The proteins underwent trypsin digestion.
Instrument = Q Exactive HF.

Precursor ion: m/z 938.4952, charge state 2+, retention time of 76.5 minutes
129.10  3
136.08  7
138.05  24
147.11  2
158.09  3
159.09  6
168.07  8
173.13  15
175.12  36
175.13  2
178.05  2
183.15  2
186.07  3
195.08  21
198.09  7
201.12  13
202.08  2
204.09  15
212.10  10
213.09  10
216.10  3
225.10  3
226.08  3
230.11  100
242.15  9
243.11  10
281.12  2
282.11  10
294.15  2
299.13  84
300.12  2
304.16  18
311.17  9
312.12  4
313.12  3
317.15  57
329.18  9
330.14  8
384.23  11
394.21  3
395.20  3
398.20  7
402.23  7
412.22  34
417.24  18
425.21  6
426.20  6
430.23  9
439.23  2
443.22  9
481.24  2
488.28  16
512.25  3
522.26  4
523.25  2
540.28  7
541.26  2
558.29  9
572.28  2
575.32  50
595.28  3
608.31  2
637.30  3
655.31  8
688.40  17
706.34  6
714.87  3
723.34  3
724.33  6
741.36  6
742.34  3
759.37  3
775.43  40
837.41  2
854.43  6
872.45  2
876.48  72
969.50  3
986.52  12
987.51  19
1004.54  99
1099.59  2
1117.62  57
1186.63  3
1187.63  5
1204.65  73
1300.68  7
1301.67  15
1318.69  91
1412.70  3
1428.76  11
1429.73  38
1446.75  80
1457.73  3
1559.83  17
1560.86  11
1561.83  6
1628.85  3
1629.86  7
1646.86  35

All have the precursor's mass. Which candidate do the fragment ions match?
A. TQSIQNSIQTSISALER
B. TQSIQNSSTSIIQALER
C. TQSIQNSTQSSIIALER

Answer: A

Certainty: 99%
Peaks accounted for: y1-NH3 (158.09) | int(SI-CO) (173.13) | y1 (175.12) | int(QS-H2O) (198.09) | int(SI) (201.12) | int(NS) (202.08) | b2-H2O (212.10) | b2-NH3 (213.09) | int(QS) (216.10) | b2 (230.11) | int(IQ) (242.15) | int(QN) (243.11) | b3-H2O (299.13) | b3-NH3 (300.12) | y2 (304.16) | int(QSI-H2O) (311.17) | b3 (317.15) | int(QSI) (329.18) | int(QNS) (330.14) | a4 (402.23) | b4-H2O (412.22) | y3 (417.24) | b4 (430.23) | int(SIQN) (443.22) | y4 (488.28) | b5-H2O (540.28) | b5-NH3 (541.26) | b5 (558.29) | y5 (575.32) | b6-NH3 (655.31) | y6 (688.40) | y13-H2O++ (714.87) | b7-H2O (741.36) | b7-NH3 (742.34) | b7 (759.37) | y7 (775.43) | b8-H2O (854.43) | b8 (872.45) | y8 (876.48) | y9-H2O (986.52) | y9-NH3 (987.51) | y9 (1004.54) | y10 (1117.62) | y11-H2O (1186.63) | y11-NH3 (1187.63) | y11 (1204.65) | y12-H2O (1300.68) | b12 (1301.67) | y12 (1318.69) | y13-NH3 (1429.73) | y13 (1446.75) | y14 (1559.83) | y15-H2O (1628.85) | y15-NH3 (1629.86) | y15 (1646.86)